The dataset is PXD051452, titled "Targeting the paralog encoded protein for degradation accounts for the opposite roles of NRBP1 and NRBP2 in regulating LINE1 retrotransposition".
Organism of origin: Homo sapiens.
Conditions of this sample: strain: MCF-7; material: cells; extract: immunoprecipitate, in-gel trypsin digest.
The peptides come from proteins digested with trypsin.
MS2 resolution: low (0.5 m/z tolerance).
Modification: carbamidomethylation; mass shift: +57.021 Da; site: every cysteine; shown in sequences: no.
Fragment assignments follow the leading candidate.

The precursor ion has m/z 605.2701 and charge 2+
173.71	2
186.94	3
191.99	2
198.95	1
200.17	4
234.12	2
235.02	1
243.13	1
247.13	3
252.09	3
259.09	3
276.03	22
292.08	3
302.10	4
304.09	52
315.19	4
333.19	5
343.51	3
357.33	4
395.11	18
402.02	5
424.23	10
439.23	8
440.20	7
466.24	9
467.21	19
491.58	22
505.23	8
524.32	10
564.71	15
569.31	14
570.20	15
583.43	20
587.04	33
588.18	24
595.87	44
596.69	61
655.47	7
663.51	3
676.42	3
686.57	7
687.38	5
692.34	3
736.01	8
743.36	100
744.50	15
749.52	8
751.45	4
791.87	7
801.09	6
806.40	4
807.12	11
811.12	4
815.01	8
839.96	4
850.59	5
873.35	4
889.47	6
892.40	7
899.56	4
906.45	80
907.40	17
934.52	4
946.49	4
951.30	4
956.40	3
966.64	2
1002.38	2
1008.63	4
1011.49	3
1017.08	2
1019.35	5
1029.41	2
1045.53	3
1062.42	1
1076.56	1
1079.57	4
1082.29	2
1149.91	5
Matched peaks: y3 (395.11); y6 (743.36); y7 (906.45); b2 (304.09); b3 (467.21); b4 (524.32); y4-H2O (505.23); y7-NH3 (889.47); a2 (276.03); a3 (439.23); precursor-H2O^2 (596.69); y6+i (744.50); y7+i (907.40)
Assignment: (+26)-NYYGYQGYR
Certainty: 90%
Mods: an acetaldehyde adduct on the N-terminus; Mass error: +0.5 ppm; Intensity explained: 49%; Cleavages seen: 4 of 8; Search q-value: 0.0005; Protein match: Heterogeneous nuclear ribonucleoprotein U-like protein 2 (HNRNPUL2, Q1KMD3); Protein positions: 739-747; Taxon: Homo sapiens; Neutral mass: 1208.526 Da; Order not shown by the fragments: N1-Y2, Y5-Q6, G7-R9